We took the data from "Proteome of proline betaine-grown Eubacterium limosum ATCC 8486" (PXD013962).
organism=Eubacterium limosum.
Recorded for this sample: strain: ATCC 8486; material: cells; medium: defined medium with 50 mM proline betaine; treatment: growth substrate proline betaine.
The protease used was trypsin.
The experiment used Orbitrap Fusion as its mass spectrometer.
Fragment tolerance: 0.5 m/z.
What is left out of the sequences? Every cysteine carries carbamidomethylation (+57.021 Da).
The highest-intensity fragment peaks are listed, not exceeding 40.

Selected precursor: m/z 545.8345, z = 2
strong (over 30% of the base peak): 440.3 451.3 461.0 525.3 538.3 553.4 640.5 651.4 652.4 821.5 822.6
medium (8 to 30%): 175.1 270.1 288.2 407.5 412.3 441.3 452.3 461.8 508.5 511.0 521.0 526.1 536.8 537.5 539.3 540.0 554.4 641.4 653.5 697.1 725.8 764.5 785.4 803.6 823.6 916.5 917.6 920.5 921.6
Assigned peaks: 175.1 (y1); 270.1 (b3); 288.2 (y2); 412.3 (a5); 440.3 (b5); 441.3 (b5 isotope); 451.3 (y3); 452.3 (y3 isotope); 461.0 (y8²⁺); 536.8 (parent-H2O²⁺); 538.3 (y4); 539.3 (y4 isotope); 553.4 (b6); 554.4 (b6 isotope); 640.5 (b7); 641.4 (b7 isotope); 651.4 (y5); 652.4 (y5 isotope); 764.5 (y6); 785.4 (b8-H2O); 821.5 (y7); 822.6 (y7 isotope); 916.5 (b9); 920.5 (y8)
Top hit: GLVGLISYIR
Confidence: 99%
PTMs: none
Formula: C51H87N13O13
Share of listed intensity explained: 75%
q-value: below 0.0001
Protein's organism: Eubacterium limosum
Measured neutral mass: 1089.654 Da
Order not shown by the fragments: G1-L2